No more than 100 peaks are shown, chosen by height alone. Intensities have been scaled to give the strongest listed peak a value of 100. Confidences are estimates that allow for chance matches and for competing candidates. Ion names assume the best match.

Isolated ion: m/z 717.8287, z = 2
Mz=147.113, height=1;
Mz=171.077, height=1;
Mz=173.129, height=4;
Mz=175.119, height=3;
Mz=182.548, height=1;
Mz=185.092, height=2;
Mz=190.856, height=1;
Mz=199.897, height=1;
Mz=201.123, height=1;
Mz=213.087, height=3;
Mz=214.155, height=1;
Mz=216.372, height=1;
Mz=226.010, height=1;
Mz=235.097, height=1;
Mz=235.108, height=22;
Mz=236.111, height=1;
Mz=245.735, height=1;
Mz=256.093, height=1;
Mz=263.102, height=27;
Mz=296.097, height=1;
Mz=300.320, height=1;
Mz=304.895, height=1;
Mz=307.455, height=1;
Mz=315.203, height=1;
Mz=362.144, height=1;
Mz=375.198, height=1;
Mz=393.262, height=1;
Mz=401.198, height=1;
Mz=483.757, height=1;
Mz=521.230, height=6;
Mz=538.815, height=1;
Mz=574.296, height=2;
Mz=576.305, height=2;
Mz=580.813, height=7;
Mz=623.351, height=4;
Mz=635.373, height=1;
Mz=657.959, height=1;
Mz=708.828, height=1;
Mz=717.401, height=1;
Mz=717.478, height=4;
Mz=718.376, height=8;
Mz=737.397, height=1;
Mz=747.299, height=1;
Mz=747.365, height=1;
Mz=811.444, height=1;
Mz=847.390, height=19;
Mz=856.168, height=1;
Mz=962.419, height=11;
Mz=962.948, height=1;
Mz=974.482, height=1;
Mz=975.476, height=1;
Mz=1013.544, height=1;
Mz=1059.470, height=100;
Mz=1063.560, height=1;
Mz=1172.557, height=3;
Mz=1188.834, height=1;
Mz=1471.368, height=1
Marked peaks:
- y1, 175.119
- y3, 375.198
- y5, 574.296
- y8, 847.390
- y9, 962.419
- y10, 1059.470
- y11, 1172.557
- b2, 263.102
- y10-H2O(2+), 521.230
- a2, 235.108
- precursor-H2O(2+), 708.828
- internal-PD-CO, 185.092
- internal-PD, 213.087
- a2 13C, 236.111
Sequence: DFLPDGSEAQAER, confident
Theoretical neutral mass: 1433.6423 Da
Precursor mass error: +0.4 ppm
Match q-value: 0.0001
From protein: tRNA-splicing endonuclease subunit Sen54 (Tsen54, Q8C2A2)
Position in protein: 42-54
Protein's organism: Mus musculus

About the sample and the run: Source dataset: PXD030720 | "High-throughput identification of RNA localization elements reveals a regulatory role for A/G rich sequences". Organism(s): Mus musculus. Recorded for this sample: material: RNA pull-down eluate from differentiated neuronal cell lysate; extract: desthiobiotinylated RNA affinity purification. Proteolytic enzyme: trypsin. MS used: Q Exactive HF. Fragment m/z values are singly charged equivalents where a charge could be assigned, and as recorded otherwise.